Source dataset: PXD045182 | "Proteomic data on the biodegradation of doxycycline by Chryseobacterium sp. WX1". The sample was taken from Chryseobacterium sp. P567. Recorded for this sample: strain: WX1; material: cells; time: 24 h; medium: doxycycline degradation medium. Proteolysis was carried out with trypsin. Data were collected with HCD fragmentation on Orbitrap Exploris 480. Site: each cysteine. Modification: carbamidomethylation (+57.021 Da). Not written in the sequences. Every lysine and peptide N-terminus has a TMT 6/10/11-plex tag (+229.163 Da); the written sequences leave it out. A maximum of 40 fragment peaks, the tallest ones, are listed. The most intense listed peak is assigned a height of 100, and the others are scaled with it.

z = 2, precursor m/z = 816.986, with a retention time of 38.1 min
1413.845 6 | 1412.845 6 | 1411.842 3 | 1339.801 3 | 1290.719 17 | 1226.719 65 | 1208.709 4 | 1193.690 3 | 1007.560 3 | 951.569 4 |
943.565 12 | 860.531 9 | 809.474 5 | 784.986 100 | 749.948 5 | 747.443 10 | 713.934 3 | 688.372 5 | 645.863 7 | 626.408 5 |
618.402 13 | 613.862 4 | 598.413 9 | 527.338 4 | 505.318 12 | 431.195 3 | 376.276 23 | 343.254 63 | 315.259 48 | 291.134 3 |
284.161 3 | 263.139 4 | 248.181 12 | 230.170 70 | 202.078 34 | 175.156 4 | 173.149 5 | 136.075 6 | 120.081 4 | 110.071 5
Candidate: IPSVM(ox)LELEK (prob. 99%)
Modified residues: oxidation on M5 | Calculated mass: 1631.9574 Da | Intensity explained: 81% | Backbone bonds with an ion: 8 of 9 | Observed mass: 1631.957 Da | Residues whose order the peaks leave open: P2-S3
Annotated peaks:
1413.845 6 = ? | 1412.845 6 = ? | 1411.842 3 = ? | 1339.801 3 = ? | 1290.719 17 = y9 | 1226.719 65 = y9-CH4SO | 1208.709 4 = ? | 1193.690 3 = b9-CH4SO | 1007.560 3 = y6 | 951.569 4 = b7-CH4SO |
943.565 12 = y6-CH4SO | 860.531 9 = y5 | 809.474 5 = ? | 784.986 100 = precursor-CH4SO++ | 749.948 5 = ? | 747.443 10 = y4 | 713.934 3 = ? | 688.372 5 = ? | 645.863 7 = y9++ | 626.408 5 = b4 |
618.402 13 = y3 | 613.862 4 = y9-CH4SO++ | 598.413 9 = a4 | 527.338 4 = b3 | 505.318 12 = y2 | 431.195 3 = internal-PSVM(ox) | 376.276 23 = y1 | 343.254 63 = b1 | 315.259 48 = a1 | 291.134 3 = ? |
284.161 3 = internal-PSV | 263.139 4 = ? | 248.181 12 = ? | 230.170 70 = cleaved tag | 202.078 34 = ? | 175.156 4 = ? | 173.149 5 = ? | 136.075 6 = ? | 120.081 4 = ? | 110.071 5 = ?